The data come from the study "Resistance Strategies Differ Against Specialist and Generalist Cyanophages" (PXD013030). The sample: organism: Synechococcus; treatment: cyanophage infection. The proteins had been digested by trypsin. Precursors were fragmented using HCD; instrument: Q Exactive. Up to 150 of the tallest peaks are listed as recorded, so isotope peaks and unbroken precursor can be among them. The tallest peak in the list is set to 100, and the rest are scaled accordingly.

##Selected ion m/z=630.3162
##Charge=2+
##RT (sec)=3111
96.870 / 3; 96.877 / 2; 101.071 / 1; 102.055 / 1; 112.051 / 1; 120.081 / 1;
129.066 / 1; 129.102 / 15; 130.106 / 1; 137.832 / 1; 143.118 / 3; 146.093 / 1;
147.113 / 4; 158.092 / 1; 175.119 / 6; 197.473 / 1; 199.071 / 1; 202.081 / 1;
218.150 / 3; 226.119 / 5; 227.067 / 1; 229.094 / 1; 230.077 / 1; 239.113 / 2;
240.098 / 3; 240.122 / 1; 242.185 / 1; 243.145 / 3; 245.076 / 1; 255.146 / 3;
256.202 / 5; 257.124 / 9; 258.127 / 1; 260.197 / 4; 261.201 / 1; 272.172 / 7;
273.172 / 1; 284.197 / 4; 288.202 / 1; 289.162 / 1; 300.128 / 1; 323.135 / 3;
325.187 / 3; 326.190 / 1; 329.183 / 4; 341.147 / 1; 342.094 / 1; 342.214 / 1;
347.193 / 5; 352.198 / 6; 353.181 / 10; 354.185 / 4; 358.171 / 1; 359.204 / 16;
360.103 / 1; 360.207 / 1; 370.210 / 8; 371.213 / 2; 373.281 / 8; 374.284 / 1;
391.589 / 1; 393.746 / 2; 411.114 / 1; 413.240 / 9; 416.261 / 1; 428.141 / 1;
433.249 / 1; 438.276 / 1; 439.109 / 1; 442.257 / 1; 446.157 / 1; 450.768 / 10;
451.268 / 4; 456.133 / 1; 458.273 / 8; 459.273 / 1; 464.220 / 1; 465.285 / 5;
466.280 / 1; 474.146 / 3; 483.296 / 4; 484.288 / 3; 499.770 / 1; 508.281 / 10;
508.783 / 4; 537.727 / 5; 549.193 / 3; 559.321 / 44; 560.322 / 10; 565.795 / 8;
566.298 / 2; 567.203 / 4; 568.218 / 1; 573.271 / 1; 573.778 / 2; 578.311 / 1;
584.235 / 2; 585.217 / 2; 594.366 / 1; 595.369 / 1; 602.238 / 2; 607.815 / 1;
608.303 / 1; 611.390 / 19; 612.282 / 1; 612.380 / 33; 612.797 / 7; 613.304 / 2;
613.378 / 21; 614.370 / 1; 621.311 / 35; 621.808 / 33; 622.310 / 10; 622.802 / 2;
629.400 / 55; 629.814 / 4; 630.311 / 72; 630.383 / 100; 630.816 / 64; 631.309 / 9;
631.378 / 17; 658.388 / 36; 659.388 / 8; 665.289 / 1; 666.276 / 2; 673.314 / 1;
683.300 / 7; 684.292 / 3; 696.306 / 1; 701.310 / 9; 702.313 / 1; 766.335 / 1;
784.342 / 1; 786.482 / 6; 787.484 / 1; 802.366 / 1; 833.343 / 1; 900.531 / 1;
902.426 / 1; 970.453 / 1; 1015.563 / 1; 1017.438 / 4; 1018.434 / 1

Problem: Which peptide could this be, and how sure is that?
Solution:
1) EDDNKVTVSPR | secure

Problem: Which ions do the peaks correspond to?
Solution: y1 +R = 175.12 | y2 +P = 272.17 | y3 +S = 359.20 | y4 +V = 458.27 | y5 +T = 559.32 | y6 +V = 658.39 | y7 +K = 786.48 | y7^2 = 393.75 | y8 +N = 900.53 | y8^2 = 450.77 | y9 +D = 1015.56 | y9^2 = 508.28 | y10^2 +D = 565.80 | b2 +ED = 245.08 | b3 +D = 360.10 | b4 +N = 474.15 | b5 +K = 602.24 | b6 +V = 701.31 | b7 +T = 802.37 | y1-NH3 = 158.09 | y2-NH3 = 255.15 | y8-NH3^2 = 442.26 | y9-NH3^2 = 499.77 | b2-H2O = 227.07 | b3-H2O = 342.09 | b4-H2O = 456.13 | b5-H2O = 584.24 | b5-NH3 = 585.22 | b6-H2O = 683.30 | b7-H2O = 784.34 | b9-H2O = 970.45 | a1 = 102.06 | a6 = 673.31 | parent-H2O^2 = 621.31 | internal DN-CO = 202.08 | internal DN = 230.08 | internal NK = 243.15 | internal NKV = 342.21 | internal DNK = 358.17 | y3 M+1 = 360.21 | y8^2 M+1 = 451.27 | y4 M+1 = 459.27 | y9^2 M+1 = 508.78 | y5 M+1 = 560.32 | y10^2 M+1 = 566.30 | parent-H2O^2 M+1 = 621.81 | parent-H2O^2 M+2 = 622.31 | y6 M+1 = 659.39 | b6 M+1 = 702.31 | y7 M+1 = 787.48

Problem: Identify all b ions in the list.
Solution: b2, b3, b4, b5, b6 and b7.

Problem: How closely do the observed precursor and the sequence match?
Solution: +2.0 ppm, based on a calculated m/z of 630.3149.

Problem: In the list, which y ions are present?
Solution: y1, y2, y3, y4, y5, y6, y7, y8, y9 and y10.

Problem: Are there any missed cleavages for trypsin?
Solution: Yes, 1: after K5.